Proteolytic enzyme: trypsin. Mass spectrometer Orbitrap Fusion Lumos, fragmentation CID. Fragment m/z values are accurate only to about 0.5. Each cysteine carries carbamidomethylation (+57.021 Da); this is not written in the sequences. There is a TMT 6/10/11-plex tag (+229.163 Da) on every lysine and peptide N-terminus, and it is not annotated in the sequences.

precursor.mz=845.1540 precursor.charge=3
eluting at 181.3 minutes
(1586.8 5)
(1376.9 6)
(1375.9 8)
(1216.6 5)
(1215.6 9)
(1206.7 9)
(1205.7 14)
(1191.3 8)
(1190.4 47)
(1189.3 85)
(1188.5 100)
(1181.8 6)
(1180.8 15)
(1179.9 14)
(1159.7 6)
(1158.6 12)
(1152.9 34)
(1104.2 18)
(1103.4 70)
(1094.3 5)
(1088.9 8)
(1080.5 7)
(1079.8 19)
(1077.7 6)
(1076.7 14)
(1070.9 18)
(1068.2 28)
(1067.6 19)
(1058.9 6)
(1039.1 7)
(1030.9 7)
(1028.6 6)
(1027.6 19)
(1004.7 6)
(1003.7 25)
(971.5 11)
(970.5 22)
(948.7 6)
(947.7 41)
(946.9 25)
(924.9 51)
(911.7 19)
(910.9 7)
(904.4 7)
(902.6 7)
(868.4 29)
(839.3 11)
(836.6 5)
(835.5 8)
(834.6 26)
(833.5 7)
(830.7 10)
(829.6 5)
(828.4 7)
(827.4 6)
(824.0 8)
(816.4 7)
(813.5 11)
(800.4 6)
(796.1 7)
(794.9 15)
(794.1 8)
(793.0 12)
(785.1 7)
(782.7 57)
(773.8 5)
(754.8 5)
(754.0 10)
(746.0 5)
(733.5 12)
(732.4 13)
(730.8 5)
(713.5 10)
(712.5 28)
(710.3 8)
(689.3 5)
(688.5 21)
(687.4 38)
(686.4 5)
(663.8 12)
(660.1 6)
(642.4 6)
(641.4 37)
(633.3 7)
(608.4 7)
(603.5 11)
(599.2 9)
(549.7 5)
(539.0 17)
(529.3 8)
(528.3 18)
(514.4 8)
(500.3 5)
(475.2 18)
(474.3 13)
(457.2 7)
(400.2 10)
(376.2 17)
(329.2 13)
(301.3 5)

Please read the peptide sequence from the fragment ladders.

Since the precursor at m/z 845.1540 has charge 3+, its neutral mass is 2532.440 Da.

The y series goes from the C-terminus, and its starting value is water plus a proton (19.018):
y1 376.2: +357.2 = K(+229.16)
y2 733.5: +357.3 = K(+229.16)
y3 834.6: +101.1 = T
y4 947.7: +113.1 = L/I
y5 1076.7: +129.0 = E
y6 1205.7: +129.0 = E
y8 1375.9: +170.2 = a gap (could be A + V, or G + L/I, in either order)
The gap from the last y ion to the whole peptide (MH+) is 1157.5, which corresponds to a gap, left open

For the b series, read from the N-terminus and start from a proton (1.007):
b1 329.2: +328.2 = V with the terminal +229.16
b2 400.2: +71.0 = A
b3 457.2: +57.0 = G
b4 528.3: +71.1 = A
b5 641.4: +113.1 = L/I
b6 712.5: +71.1 = A
b8 970.5: +258.0 = a gap consistent with E + E
b9 1027.6: +57.1 = G
b10 1158.6: +131.0 = M
b11 1215.6: +57.0 = G
b ion 1586.8: +371.2 = a gap, left open

Across the two ladders, b 1215.6 to the complement of y 1205.7: 113.2 = L/I

Sequence with mass gaps: VAGALA(258.0 Da)GMGLEELTKK. Read L as L or I.

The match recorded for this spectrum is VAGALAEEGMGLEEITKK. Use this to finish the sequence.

- EE: calculated 258.085, observed 258.0
Total: 2532.444 Da calculated, 2532.440 Da from the precursor.

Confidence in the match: secure, 99%
Peak labels:
a1: 301.3
b1: 329.2
y1: 376.2
b2: 400.2
b3: 457.2
y4²⁺: 474.3
a4: 500.3
b9²⁺: 514.4
b4: 528.3
b4 isotope: 529.3
y5²⁺: 539.0
y6²⁺: 603.5
b5: 641.4
b5 isotope: 642.4
y7²⁺: 660.1
b6: 712.5
b6 isotope: 713.5
y2: 733.5
y9²⁺: 754.0
y10²⁺: 782.7
a7: 813.5
y3: 834.6
y3 isotope: 835.5
p-H2O³⁺: 839.3
y12-H2O²⁺: 902.6
y12²⁺: 911.7
y13²⁺: 946.9
y4: 947.7
y4 isotope: 948.7
b8: 970.5
b8 isotope: 971.5
y14²⁺: 1003.7
b9: 1027.6
b9 isotope: 1028.6
y15²⁺: 1039.1
y16²⁺: 1067.6
y5: 1076.7
y5 isotope: 1077.7
b17²⁺: 1079.8
y17²⁺: 1103.4
b10: 1158.6
b10 isotope: 1159.7
y6: 1205.7
y6 isotope: 1206.7
b11: 1215.6
b11 isotope: 1216.6
y8: 1375.9
y8 isotope: 1376.9
b14: 1586.8